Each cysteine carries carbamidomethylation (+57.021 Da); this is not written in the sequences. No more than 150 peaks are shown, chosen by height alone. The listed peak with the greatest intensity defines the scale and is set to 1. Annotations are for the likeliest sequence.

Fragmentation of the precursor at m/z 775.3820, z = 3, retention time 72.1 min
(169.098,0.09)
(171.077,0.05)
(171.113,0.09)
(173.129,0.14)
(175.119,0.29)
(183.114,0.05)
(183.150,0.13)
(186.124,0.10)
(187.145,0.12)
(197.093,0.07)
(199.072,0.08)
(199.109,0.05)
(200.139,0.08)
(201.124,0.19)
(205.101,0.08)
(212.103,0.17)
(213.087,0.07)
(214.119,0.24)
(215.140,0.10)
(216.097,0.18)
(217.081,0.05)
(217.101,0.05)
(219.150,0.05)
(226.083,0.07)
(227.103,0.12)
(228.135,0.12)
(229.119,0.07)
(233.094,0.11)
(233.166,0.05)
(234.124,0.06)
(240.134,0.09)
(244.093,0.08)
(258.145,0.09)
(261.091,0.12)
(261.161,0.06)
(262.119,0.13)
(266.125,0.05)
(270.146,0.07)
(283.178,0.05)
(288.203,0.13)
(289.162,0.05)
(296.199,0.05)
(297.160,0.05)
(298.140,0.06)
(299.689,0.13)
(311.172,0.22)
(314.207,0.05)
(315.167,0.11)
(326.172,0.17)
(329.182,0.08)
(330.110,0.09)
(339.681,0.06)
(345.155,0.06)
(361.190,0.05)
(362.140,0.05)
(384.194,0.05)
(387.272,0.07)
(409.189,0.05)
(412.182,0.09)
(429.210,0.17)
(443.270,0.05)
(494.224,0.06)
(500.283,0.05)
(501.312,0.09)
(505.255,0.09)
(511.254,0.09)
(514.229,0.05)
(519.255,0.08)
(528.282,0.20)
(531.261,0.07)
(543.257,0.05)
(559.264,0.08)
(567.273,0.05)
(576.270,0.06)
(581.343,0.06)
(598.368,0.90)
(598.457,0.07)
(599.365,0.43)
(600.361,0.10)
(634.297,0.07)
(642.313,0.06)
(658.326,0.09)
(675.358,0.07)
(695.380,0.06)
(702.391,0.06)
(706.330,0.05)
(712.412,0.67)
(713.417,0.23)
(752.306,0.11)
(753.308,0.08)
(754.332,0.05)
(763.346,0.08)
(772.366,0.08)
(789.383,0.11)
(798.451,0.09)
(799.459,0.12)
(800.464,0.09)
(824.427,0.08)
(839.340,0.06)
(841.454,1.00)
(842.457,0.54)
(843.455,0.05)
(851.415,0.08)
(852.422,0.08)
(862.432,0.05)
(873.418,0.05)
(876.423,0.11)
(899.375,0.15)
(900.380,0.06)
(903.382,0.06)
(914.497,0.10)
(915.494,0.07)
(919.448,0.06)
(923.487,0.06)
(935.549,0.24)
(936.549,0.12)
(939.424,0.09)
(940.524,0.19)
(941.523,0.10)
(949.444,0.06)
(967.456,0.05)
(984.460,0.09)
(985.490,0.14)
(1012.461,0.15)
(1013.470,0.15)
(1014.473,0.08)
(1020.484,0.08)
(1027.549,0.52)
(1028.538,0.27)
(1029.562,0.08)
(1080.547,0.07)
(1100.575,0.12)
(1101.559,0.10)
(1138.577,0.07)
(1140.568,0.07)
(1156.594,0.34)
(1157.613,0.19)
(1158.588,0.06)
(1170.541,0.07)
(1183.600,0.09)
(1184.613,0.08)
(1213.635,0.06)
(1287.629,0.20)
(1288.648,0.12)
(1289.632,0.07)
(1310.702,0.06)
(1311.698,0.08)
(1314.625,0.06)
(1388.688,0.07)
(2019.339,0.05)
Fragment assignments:
mz,ion
175.119,y1 +R
288.203,y2 +L
387.272,y3 +V
501.312,y4 +N
598.368,y5 +P
299.689,y5++
712.412,y6 +N
841.454,y7 +E
940.524,y8 +V
1027.549,y9 +S
1156.594,y10 +E
1287.629,y11 +M
1388.688,y12 +T
214.119,b2 +VN
315.167,b3 +T
429.210,b4 +N
528.282,b5 +V
789.383,b7 +FN
581.343,y5-NH3
695.380,y6-NH3
824.427,y7-NH3
923.487,y8-NH3
1138.577,y10-H2O
197.093,b2-NH3
297.160,b3-H2O
298.140,b3-NH3
412.182,b4-NH3
511.254,b5-NH3
658.326,b6-NH3
772.366,b7-NH3
1020.484,b9-NH3
186.124,a2
500.283,a5
199.072,ES-H2O internal
201.124,VE-CO internal
205.101,TM-CO internal
212.103,NP internal
216.097,NT internal
217.081,ES internal
226.083,EN-H2O internal
229.119,VE internal
233.094,TM internal
234.124,FN-CO internal
244.093,EN internal
261.091,ME internal
262.119,FN internal
311.172,PNV internal
361.190,NVF internal
362.140,TME internal
409.189,FNF internal
217.101,NT internal 13C
713.417,y6 13C
842.457,y7 13C
843.455,y7 13C2
941.523,y8 13C
Plausible peptides:
1. VNTNVFNFTMESVENPNVLR 0.99
Theoretical neutral mass: 2323.1267 Da
Error: -1.1 ppm
Share of listed intensity explained: 53%
Backbone bonds with an ion: 17 of 19
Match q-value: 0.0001

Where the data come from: Enzymatic digestion was performed using trypsin. The peptide ions were fragmented by HCD.